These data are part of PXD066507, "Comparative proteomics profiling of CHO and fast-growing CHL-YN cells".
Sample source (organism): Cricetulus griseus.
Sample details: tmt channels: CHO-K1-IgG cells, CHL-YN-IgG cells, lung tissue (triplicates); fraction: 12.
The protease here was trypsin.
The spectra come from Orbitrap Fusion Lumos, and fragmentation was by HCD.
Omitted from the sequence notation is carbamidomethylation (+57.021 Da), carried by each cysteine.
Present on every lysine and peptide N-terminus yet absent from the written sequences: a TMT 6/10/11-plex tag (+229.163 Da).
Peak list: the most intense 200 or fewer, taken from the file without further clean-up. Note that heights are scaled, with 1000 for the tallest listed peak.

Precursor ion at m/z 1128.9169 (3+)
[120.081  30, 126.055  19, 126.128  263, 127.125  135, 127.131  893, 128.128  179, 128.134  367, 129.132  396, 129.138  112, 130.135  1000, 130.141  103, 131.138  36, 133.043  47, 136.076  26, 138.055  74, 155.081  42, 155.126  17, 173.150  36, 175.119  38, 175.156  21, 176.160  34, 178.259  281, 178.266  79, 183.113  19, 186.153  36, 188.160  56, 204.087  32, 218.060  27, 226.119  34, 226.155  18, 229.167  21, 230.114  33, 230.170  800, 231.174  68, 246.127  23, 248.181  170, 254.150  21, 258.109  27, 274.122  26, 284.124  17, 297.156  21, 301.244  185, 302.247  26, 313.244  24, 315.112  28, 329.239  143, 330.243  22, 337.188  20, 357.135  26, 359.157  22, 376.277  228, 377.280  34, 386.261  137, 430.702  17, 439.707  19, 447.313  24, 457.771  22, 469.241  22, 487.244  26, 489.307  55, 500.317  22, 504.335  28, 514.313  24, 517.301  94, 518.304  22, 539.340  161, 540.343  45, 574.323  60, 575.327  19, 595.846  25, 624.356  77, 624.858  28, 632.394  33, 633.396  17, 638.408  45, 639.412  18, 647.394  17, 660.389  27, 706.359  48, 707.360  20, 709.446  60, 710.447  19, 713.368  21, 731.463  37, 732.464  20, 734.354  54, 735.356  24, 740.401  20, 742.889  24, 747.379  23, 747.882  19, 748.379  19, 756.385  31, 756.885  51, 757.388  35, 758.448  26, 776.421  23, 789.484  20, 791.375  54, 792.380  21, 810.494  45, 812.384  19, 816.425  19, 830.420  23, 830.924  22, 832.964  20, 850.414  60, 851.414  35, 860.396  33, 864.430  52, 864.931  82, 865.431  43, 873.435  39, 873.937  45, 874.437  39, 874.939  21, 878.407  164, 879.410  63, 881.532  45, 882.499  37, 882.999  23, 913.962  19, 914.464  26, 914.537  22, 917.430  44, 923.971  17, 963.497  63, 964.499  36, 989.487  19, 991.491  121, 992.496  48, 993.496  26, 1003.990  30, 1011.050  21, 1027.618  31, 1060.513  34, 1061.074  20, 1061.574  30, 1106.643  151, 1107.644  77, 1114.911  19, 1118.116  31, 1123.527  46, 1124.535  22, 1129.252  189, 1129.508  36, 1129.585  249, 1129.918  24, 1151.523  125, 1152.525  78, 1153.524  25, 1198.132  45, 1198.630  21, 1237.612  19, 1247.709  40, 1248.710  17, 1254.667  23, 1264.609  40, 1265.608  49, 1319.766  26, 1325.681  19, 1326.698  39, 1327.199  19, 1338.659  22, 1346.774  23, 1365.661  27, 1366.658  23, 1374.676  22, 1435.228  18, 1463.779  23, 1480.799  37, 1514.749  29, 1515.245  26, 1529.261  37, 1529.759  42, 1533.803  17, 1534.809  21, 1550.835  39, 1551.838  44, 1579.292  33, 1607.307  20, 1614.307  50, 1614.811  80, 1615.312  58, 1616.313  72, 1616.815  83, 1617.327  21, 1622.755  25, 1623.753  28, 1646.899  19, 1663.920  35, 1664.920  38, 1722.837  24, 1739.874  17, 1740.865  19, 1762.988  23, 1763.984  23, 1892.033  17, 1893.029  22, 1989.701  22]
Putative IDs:
#1 VGMGCGSICITQEVLACGRPQATAVYK: 99%
Theoretical neutral mass: 3383.7228 Da | Explained intensity: 65% | Bonds covered: 24 of 26 | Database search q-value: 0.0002 | Taxon: Cricetulus griseus | Measured neutral mass: 3383.729 Da | Residues whose order the peaks leave open: G18-R19, P20-Q21
Fragment assignments:
* 376.28 = y1+ +K
* 539.34 = y2+ +Y
* 638.41 = y3+ +V
* 709.45 = y4+ +A
* 810.49 = y5+ +T
* 881.53 = y6+ +A
* 1106.64 = y8+ +PQ
* 1319.77 = y10+ +GR
* 660.39 = y10++
* 740.40 = y11++ +C
* 1550.84 = y12+ +A
* 1663.92 = y13+ +L
* 1762.99 = y14+ +V
* 1892.03 = y15+ +E
* 1061.07 = y17++ +TQ
* 329.24 = b1+ +V
* 386.26 = b2+ +G
* 517.30 = b3+ +M
* 574.32 = b4+ +G
* 734.35 = b5+ +C
* 791.38 = b6+ +G
* 878.41 = b7+ +S
* 991.49 = b8+ +I
* 1151.52 = b9+ +C
* 1264.61 = b10+ +I
* 1365.66 = b11+ +T
* 1622.76 = b13+ +QE
* 1338.66 = b23++
* 1533.80 = y12-NH3+
* 1646.90 = y13-NH3+
* 860.40 = b7-H2O+
* 301.24 = a1+
* 489.31 = a3+
* 706.36 = a5+
* 850.41 = a7+
* 963.50 = a8+
* 1123.53 = a9+
* 297.16 = int PQA
* 359.16 = int TQE
* 469.24 = int PQATA
* 133.04 = imm. C(cam)
* 136.08 = imm. Y
* 230.17 = intact tag
* 126.13 = reporter ion
* 127.13 = reporter ion
* 127.13 = reporter ion
* 128.13 = reporter ion
* 128.13 = reporter ion
* 129.13 = reporter ion
* 129.14 = reporter ion
* 130.14 = reporter ion
* 130.14 = reporter ion
* 131.14 = reporter ion
* 231.17 = intact tag iso1
* 302.25 = a1+ iso1
* 330.24 = b1+ iso1
* 377.28 = y1+ iso1
* 518.30 = b3+ iso1
* 540.34 = y2+ iso1
* 575.33 = b4+ iso1
* 639.41 = y3+ iso1
* 707.36 = a5+ iso1
* 710.45 = y4+ iso1
* 735.36 = b5+ iso1
* 792.38 = b6+ iso1
* 851.41 = a7+ iso1
* 879.41 = b7+ iso1
* 964.50 = a8+ iso1
* 992.50 = b8+ iso1
* 993.50 = b8+ iso2
* 1061.57 = y17++ iso1
* 1107.64 = y8+ iso1
* 1124.54 = a9+ iso1
* 1152.53 = b9+ iso1
* 1153.52 = b9+ iso2
* 1265.61 = b10+ iso1
* 1366.66 = b11+ iso1
* 1534.81 = y12-NH3+ iso1
* 1551.84 = y12+ iso1
* 1623.75 = b13+ iso1
* 1664.92 = y13+ iso1
* 1763.98 = y14+ iso1
* 1893.03 = y15+ iso1